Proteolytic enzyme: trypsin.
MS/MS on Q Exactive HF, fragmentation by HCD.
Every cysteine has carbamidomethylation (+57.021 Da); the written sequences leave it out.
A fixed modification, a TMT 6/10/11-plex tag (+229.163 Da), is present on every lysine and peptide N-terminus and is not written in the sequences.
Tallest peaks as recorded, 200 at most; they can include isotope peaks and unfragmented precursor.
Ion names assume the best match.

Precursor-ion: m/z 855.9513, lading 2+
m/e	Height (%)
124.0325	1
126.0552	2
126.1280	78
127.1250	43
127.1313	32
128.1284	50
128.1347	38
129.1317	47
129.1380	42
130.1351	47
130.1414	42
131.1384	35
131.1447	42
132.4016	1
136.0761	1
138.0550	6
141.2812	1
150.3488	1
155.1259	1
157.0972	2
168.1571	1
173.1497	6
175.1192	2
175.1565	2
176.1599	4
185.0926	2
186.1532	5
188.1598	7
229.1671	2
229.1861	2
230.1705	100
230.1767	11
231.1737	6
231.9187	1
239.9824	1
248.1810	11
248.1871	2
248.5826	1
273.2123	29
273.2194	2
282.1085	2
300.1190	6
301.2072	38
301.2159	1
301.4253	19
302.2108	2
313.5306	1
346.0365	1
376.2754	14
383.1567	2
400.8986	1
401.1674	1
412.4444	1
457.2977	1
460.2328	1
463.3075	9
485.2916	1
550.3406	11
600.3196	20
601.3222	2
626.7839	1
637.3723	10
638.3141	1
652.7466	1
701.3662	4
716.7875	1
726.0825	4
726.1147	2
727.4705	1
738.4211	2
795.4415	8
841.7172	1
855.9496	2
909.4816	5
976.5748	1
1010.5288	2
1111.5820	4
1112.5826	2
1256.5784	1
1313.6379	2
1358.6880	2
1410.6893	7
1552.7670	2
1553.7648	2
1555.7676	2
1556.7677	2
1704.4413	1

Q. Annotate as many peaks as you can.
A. 376.2754: y1 +K, 463.3075: y2 +S, 550.3406: y3 +S, 637.3723: y4 +S, 738.4211: y5 +T, 795.4415: y6 +G, 909.4816: y7 +N, 1010.5288: y8 +T, 1111.5820: y9 +T, 1313.6379: y11 +SD, 1410.6893: y12 +P, 301.2072: b1 +A, 485.2916: b3 +PS, 600.3196: b4 +D, 701.3662: b5 +T, 273.2123: a1, 457.2977: a3, 855.9496: parent++, 157.0972: internal PS-CO, 185.0926: internal PS, 282.1085: internal PSD-H2O, 300.1190: internal PSD, 401.1674: internal PSDT, 230.1705: whole tag, 126.1280: tag reporter, 127.1250: tag reporter, 127.1313: tag reporter, 128.1284: tag reporter, 128.1347: tag reporter, 129.1317: tag reporter, 129.1380: tag reporter, 130.1351: tag reporter, 130.1414: tag reporter, 131.1384: tag reporter, 131.1447: tag reporter, 231.1737: whole tag iso1, 302.2108: b1 iso1, 601.3222: b4 iso1, 1112.5826: y9 iso1

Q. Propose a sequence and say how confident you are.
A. APSDTTNGTSSSK (prob. 0.99)

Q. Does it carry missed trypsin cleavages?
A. It has none.

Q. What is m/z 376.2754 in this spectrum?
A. It is y1 at m/z 376.2754: the last residue (K), charge 1+.